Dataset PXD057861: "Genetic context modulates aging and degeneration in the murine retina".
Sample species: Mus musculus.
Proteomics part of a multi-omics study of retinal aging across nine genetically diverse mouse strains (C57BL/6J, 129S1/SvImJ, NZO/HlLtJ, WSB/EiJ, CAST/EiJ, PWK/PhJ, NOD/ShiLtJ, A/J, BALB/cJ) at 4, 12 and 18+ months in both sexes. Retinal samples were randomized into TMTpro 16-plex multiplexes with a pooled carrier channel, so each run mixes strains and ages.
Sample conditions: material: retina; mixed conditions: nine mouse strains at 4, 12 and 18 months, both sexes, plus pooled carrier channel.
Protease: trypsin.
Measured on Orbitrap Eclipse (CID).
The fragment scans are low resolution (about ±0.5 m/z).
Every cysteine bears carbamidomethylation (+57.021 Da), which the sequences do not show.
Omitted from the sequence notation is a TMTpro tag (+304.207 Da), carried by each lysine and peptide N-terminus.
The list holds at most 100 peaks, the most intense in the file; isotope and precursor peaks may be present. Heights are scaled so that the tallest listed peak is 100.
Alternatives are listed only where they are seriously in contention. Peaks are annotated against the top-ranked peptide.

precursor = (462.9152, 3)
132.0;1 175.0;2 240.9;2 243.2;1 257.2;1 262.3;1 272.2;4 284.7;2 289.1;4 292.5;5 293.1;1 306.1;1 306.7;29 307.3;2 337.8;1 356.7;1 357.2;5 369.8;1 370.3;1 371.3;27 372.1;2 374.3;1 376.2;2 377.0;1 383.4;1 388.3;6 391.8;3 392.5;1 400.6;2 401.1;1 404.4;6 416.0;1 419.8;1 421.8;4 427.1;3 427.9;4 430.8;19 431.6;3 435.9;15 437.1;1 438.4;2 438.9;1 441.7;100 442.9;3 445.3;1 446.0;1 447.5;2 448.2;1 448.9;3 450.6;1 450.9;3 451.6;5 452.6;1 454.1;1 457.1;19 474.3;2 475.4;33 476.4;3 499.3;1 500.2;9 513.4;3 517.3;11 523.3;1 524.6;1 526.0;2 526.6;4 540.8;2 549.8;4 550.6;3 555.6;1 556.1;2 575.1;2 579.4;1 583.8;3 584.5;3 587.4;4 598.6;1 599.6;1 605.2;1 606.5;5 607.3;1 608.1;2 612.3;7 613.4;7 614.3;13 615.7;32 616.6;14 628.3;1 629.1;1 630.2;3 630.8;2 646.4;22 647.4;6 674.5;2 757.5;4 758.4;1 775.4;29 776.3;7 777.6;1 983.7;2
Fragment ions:
y1 +R	175.0
y2 +N	289.1
y4 +EV	517.3
y5 +E	646.4
y6 +E	775.4
b1 +V	404.4
b2 +A	475.4
b3 +H	612.3
b3++	306.7
b5++ +EE	435.9
b7++ +EV	549.8
y2-NH3	272.2
a3	584.5
b4++ or y3-NH3	371.3
b6++ or y4-NH3	500.2
b2 M+1	476.4
y5 M+1	647.4
y6 M+1	776.3
Assignment: VAHEEEVNR (0.99)
Mass error: +1.0 ppm
Intensity explained: 38%
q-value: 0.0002
Taxon: Mus musculus
Measured neutral mass: 1385.724 Da